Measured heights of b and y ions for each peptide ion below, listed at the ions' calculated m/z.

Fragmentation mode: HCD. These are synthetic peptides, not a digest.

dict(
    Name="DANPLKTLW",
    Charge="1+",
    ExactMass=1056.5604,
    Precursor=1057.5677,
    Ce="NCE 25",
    mass=[301.114,398.167,419.229,511.251,547.324,639.346,740.394,757.461,853.478,871.504,942.541],
    rel=[0.130,0.270,0.010,0.320,0.280,0.190,0.730,0.430,1.000,0.080,0.100],
    ion=["b3+","b4+","y3+","b5+","y4+","b6+","b7+","y6+","b8+","y7+","y8+"]
)

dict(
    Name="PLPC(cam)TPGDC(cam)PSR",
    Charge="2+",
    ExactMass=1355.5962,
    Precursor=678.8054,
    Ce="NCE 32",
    mass=[175.119,211.144,359.204,394.671,445.195,519.234,525.211,573.737,630.279,634.261,691.283,788.336,889.383,1049.414,1146.467],
    rel=[0.050,0.150,0.040,0.100,0.050,0.380,0.030,0.800,0.060,0.020,0.080,1.000,0.440,0.220,0.610],
    ion=["y1+","b2+","y3+","y7++","y8++","y4+","y9++","y10++","y11++","y5+","y6+","y7+","y8+","y9+","y10+"]
)

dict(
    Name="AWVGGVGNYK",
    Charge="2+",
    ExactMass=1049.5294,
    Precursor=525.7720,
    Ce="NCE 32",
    mass=[147.113,258.124,310.176,357.192,414.214,424.219,481.241,580.309,637.330,694.352,793.420],
    rel=[0.020,1.000,0.070,0.030,0.010,0.050,0.150,0.040,0.120,0.740,0.670],
    ion=["y1+","b2+","y2+","b3+","b4+","y3+","y4+","y5+","y6+","y7+","y8+"]
)

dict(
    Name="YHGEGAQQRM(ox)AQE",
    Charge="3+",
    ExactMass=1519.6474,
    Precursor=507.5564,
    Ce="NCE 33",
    mass=[148.060,272.611,276.119,301.130,308.130,358.151,372.159,436.188,487.194,514.239,544.215,582.259,587.757,615.252,623.275,650.293,679.299,687.304,743.311,778.351],
    rel=[0.640,0.020,0.050,1.000,0.170,0.120,0.120,0.040,0.100,0.170,0.230,0.010,0.280,0.540,0.380,0.060,0.030,0.120,0.110,0.050],
    ion=["y1+","b5++","y2+","b2+","b6++","b3+","b7++","b8++","b4+","b9++","b5+","y10++","b10++","b6+","b11++","y5+","y12++","b12++","b7+","y6+"]
)

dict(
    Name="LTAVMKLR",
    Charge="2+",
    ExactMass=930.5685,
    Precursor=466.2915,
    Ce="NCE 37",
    mass=[175.119,215.139,274.173,286.176,288.203,323.707,359.226,409.749,416.298,547.338,646.407,717.444,818.492],
    rel=[0.360,0.170,0.070,0.040,0.130,0.170,0.150,0.130,0.320,0.980,0.630,1.000,0.450],
    ion=["y1+","b2+","y4++","b3+","y2+","y5++","y6++","y7++","y3+","y4+","y5+","y6+","y7+"]
)

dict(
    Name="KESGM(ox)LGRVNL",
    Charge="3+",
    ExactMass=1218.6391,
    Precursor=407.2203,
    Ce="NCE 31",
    mass=[132.102,246.145,258.145,275.121,402.198,438.224,487.758,501.314,544.779,546.279,549.234,558.336,671.420],
    rel=[0.270,0.070,0.130,0.100,0.750,0.140,0.040,0.090,0.140,0.030,0.210,1.000,0.510],
    ion=["y1+","y2+","b2+","b5++","b4+","b8++","b9++","y4+","b10++","y10++","b5+","y5+","y6+"]
)

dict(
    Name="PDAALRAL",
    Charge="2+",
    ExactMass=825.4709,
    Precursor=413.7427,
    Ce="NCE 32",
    mass=[132.102,213.087,284.124,312.677,355.161,359.240,472.324,543.361,614.398,729.425],
    rel=[0.020,0.240,0.080,0.020,0.020,0.050,0.120,0.200,0.710,1.000],
    ion=["y1+","b2+","b3+","b6++","b4+","y3+","y4+","y5+","y6+","y7+"]
)

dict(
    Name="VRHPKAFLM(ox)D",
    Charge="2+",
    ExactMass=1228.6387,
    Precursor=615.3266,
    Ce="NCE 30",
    mass=[256.177,281.080,345.214,393.236,394.164,418.748,475.290,490.288,541.233,548.808,565.792,612.270,618.383,689.421,740.365,836.489,837.417,949.573,974.476],
    rel=[0.363,0.978,0.055,0.736,0.396,0.220,1.000,0.077,0.154,0.802,0.055,0.154,0.692,0.385,0.055,0.549,0.275,0.561,0.231],
    ion=["b2+","y2+","b6++","b3+","y3+","b7++","b8++","b4+","y4+","b9++","y9++","y5+","b5+","b6+","y6+","b7+","y7+","b8+","y8+"]
)